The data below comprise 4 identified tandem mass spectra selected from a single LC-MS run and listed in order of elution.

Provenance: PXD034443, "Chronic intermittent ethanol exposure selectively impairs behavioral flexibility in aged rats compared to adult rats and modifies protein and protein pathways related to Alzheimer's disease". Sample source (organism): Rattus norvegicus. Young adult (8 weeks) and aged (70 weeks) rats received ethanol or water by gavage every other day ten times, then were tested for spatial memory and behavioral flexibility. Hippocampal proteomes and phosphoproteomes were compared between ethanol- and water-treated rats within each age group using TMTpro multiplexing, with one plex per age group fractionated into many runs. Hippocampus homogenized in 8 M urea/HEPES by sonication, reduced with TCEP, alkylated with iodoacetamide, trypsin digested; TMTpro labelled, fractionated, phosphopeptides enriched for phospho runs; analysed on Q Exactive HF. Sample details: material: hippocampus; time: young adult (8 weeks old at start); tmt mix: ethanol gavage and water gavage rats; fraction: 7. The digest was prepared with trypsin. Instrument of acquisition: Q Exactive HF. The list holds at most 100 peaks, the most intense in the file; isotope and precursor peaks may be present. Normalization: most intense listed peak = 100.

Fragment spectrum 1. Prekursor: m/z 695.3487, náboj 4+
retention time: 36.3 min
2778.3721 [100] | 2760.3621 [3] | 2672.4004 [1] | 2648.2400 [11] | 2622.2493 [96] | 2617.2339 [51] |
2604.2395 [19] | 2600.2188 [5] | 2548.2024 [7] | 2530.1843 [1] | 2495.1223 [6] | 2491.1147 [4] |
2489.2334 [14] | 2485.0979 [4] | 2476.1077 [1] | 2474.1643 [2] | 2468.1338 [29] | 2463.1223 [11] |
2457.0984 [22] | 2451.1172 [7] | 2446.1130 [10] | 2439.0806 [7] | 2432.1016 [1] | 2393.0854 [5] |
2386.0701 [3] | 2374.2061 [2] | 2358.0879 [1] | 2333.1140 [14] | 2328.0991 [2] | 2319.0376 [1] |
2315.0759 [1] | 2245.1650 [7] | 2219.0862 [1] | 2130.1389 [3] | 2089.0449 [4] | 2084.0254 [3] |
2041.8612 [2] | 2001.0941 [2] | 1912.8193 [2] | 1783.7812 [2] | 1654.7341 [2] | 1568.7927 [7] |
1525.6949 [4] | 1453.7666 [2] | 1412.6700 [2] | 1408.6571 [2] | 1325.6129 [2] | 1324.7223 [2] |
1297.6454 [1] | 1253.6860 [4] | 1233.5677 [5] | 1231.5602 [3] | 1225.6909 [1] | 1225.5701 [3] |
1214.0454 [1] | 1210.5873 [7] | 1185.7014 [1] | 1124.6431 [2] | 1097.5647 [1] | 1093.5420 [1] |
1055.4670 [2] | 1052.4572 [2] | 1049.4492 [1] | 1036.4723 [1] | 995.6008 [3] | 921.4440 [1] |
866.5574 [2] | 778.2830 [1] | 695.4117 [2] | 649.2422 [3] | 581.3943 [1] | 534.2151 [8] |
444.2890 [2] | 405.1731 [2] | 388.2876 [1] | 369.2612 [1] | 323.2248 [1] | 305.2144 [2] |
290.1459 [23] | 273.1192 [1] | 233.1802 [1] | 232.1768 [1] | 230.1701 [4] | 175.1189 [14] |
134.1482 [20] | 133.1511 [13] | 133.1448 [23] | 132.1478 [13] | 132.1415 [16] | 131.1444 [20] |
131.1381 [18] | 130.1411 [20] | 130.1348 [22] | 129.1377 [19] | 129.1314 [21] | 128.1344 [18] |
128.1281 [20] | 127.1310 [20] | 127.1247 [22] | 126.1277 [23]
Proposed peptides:
  [TMTpro]-K[TMTpro]EEEEAEDK[TMTpro]EDEDDR (very high)
Modified residues: a TMTpro tag on the N-terminus, a TMTpro tag on K1 and a TMTpro tag on K9 | Stretches of unproven order: none
Interpreted peaks:
tag reporter: 126.1277
tag reporter: 127.1247
tag reporter: 127.1310
tag reporter: 128.1281
tag reporter: 128.1344
tag reporter: 129.1314
tag reporter: 129.1377
tag reporter: 130.1348
tag reporter: 130.1411
tag reporter: 131.1381
tag reporter: 131.1444
tag reporter: 132.1415
tag reporter: 132.1478
tag reporter: 133.1448
tag reporter: 133.1511
tag reporter: 134.1482
y1: 175.1189
y2-NH3: 273.1192
y2: 290.1459
intact tag: 305.2144
b1²⁺: 369.2612
y3: 405.1731
y4: 534.2151
y5: 649.2422
y6: 778.2830
b2: 866.5574
b3: 995.6008
b4: 1124.6431
y7: 1210.5873
a5: 1225.6909
b5: 1253.6860
b6: 1324.7223
y8: 1325.6129
b7: 1453.7666
y10: 1525.6949
b8: 1568.7927
y11: 1654.7341
y12: 1783.7812
y13: 1912.8193
b9: 2001.0941
y14: 2041.8612
b10: 2130.1389
b11: 2245.1650
b12: 2374.2061
b13: 2489.2334
b14: 2604.2395
p: 2778.3721

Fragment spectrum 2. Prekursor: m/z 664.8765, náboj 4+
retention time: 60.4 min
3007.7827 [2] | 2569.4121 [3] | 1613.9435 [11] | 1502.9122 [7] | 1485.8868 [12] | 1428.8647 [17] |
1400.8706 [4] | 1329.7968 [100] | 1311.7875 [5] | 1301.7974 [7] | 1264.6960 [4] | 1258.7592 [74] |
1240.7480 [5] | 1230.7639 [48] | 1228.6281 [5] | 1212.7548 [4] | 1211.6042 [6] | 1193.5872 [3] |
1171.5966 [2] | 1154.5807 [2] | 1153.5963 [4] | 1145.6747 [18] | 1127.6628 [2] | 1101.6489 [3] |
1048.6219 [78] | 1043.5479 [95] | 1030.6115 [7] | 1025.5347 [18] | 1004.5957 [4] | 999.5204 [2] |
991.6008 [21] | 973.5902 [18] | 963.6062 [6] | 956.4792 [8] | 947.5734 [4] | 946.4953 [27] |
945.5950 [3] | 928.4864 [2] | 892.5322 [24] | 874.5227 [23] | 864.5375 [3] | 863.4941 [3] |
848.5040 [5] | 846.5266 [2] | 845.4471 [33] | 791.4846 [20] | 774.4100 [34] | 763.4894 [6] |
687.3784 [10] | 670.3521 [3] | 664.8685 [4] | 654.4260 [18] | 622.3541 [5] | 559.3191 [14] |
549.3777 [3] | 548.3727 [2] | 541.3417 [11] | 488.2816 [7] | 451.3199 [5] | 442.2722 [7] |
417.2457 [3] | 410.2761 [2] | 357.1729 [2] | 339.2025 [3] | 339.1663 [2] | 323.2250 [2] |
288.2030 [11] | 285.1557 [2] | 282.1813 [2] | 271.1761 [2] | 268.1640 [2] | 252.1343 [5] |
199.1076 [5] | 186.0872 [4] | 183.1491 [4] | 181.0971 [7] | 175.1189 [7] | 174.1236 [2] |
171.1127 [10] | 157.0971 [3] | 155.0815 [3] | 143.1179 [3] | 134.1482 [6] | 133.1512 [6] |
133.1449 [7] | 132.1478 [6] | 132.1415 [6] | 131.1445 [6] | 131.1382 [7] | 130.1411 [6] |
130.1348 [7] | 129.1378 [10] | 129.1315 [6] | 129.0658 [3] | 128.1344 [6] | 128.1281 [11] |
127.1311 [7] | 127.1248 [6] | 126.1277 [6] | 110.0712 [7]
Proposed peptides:
  [TMTpro]-HVIHTVGPIAVGQPTASQAAELR (very high)
Modified residues: a TMTpro tag on the N-terminus | Stretches of unproven order: none
Interpreted peaks:
immonium H: 110.0712
tag reporter: 126.1277
tag reporter: 127.1248
tag reporter: 127.1311
tag reporter: 128.1281
tag reporter: 128.1344
tag reporter: 129.1315
tag reporter: 129.1378
tag reporter: 130.1348
tag reporter: 130.1411
tag reporter: 131.1382
tag reporter: 131.1445
tag reporter: 132.1415
tag reporter: 132.1478
tag reporter: 133.1449
tag reporter: 133.1512
tag reporter: 134.1482
AV-CO internal: 143.1179
GP internal: 155.0815
VG internal: 157.0971
AV internal: 171.1127
y1: 175.1189
PT-H2O internal: 181.0971
GQ internal: 186.0872
PT internal: 199.1076
GPI internal: 268.1640
b2²⁺: 271.1761
PIA internal: 282.1813
VGQ internal: 285.1557
y2: 288.2030
GPIA internal: 339.2025
y3: 417.2457
b1: 442.2722
y4: 488.2816
b2: 541.3417
y5: 559.3191
b3: 654.4260
y6-NH3: 670.3521
y6: 687.3784
a4: 763.4894
y7: 774.4100
b4: 791.4846
y8: 845.4471
a5: 864.5375
b5-H2O: 874.5227
b5: 892.5322
y9-H2O: 928.4864
y9: 946.4953
a6: 963.6062
b6-H2O: 973.5902
b6: 991.6008
y10-H2O: 1025.5347
b7-H2O: 1030.6115
y10: 1043.5479
b7: 1048.6219
b8-H2O: 1127.6628
b8: 1145.6747
y11-H2O: 1153.5963
y11-NH3: 1154.5807
y11: 1171.5966
y12-NH3: 1211.6042
y12: 1228.6281
a9: 1230.7639
b9-H2O: 1240.7480
b9: 1258.7592
a10: 1301.7974
b10-H2O: 1311.7875
b10: 1329.7968
a11: 1400.8706
b11: 1428.8647
b12: 1485.8868
b13: 1613.9435

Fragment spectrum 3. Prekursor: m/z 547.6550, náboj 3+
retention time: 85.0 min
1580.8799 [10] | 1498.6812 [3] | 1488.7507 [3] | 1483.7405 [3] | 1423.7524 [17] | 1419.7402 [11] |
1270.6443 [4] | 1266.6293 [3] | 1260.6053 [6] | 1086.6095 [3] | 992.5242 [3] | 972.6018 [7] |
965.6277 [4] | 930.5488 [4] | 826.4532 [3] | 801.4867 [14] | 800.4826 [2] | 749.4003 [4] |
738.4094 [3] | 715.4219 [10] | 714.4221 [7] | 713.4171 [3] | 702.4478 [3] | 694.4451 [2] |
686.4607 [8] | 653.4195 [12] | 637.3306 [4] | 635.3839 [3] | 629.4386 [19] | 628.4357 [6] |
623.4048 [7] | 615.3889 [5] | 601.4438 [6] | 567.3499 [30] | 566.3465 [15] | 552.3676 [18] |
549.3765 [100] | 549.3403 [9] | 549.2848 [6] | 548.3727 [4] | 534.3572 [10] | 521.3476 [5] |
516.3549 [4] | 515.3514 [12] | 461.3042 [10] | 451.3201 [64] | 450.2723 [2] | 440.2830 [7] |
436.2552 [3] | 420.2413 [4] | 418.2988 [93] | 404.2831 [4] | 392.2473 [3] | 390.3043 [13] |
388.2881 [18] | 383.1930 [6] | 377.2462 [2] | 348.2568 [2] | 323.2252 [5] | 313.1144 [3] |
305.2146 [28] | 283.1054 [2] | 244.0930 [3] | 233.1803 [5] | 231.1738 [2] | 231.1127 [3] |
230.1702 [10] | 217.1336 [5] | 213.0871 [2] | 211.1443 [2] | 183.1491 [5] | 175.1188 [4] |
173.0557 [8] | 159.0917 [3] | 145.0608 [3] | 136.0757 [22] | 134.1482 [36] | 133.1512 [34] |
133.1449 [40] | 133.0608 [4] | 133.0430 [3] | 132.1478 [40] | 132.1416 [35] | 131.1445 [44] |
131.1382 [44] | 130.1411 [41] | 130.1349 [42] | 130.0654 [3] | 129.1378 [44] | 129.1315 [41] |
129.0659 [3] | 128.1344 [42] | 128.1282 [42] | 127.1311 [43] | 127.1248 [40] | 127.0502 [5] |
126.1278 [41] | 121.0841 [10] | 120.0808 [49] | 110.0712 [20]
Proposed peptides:
  [TMTpro]-LPIGDQFDK[TMTpro] (very high)
Modified residues: a TMTpro tag on the N-terminus and a TMTpro tag on K9 | Stretches of unproven order: G4-D5
Interpreted peaks:
immonium F: 120.0808
immonium F isotope: 121.0841
tag reporter: 126.1278
tag reporter: 127.1248
tag reporter: 127.1311
tag reporter: 128.1282
tag reporter: 128.1344
tag reporter: 129.1315
tag reporter: 129.1378
tag reporter: 130.1349
tag reporter: 130.1411
tag reporter: 131.1382
tag reporter: 131.1445
tag reporter: 132.1416
tag reporter: 132.1478
tag reporter: 133.1449
tag reporter: 133.1512
tag reporter: 134.1482
intact tag: 305.2146
PIGD internal: 383.1930
a1: 390.3043
b1: 418.2988
y1: 451.3201
b2: 515.3514
b2 isotope: 516.3549
y2: 566.3465
b3: 628.4357
y3: 713.4171
b5: 800.4826

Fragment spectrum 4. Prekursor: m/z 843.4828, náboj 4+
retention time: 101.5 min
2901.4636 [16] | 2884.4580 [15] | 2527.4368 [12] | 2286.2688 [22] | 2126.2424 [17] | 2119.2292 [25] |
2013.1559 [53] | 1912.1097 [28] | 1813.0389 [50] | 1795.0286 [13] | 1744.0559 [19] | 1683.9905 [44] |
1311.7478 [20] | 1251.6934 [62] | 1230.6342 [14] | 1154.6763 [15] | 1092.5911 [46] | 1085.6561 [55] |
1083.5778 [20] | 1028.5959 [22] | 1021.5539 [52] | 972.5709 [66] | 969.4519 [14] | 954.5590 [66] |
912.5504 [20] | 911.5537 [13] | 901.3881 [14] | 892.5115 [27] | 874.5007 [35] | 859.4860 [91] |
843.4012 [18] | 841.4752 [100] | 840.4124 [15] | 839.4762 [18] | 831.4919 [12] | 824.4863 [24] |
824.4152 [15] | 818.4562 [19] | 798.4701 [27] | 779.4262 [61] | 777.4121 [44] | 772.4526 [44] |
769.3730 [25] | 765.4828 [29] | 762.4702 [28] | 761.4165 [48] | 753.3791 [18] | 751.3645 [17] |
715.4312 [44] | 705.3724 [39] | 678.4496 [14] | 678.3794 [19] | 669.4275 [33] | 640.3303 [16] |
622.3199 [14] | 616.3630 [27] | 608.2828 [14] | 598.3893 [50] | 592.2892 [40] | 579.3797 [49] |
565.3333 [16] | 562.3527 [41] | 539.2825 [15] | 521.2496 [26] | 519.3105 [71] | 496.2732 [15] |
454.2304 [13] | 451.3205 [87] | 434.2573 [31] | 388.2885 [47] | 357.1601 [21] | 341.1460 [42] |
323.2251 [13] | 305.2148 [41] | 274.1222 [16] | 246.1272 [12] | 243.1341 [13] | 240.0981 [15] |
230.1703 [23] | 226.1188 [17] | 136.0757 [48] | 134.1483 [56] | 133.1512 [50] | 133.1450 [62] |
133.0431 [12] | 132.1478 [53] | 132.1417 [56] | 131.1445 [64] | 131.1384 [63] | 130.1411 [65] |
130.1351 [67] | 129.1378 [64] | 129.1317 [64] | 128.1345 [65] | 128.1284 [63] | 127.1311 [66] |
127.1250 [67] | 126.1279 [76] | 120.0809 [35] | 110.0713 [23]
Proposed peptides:
  [TMTpro]-DVPVGSIIC[Carbamidomethyl]ITVEK[TMTpro]PQDIEAFK[TMTpro] (very high)
Modified residues: a TMTpro tag on the N-terminus, carbamidomethylation on C9, a TMTpro tag on K14 and a TMTpro tag on K22 | Stretches of unproven order: D1-V2, P15-D17
Interpreted peaks:
immonium F: 120.0809
tag reporter: 126.1279
tag reporter: 127.1250
tag reporter: 127.1311
tag reporter: 128.1284
tag reporter: 128.1345
tag reporter: 129.1317
tag reporter: 129.1378
tag reporter: 130.1351
tag reporter: 130.1411
tag reporter: 131.1384
tag reporter: 131.1445
tag reporter: 132.1417
tag reporter: 132.1478
immonium C(cam): 133.0431
tag reporter: 133.1450
tag reporter: 133.1512
tag reporter: 134.1483
PQ internal: 226.1188
IE internal: 243.1341
IC[Carbamidomethyl]-CO internal: 246.1272
IC[Carbamidomethyl] internal: 274.1222
intact tag: 305.2148
PQD internal: 341.1460
y1: 451.3205
PQDI internal: 454.2304
b2: 519.3105
EK[TMTpro] internal: 562.3527
y2: 598.3893
b3: 616.3630
y3: 669.4275
b4: 715.4312
TVEK[TMTpro] internal: 762.4702
b5: 772.4526
y4: 798.4701
a6: 831.4919
b6-H2O: 841.4752
b6: 859.4860
y5: 911.5537
b7-H2O: 954.5590
b7: 972.5709
b8: 1085.6561
y8: 1251.6934
y9: 1683.9905
y10-H2O: 1795.0286
y10: 1813.0389
y11: 1912.1097
y12: 2013.1559
y13: 2126.2424
y14: 2286.2688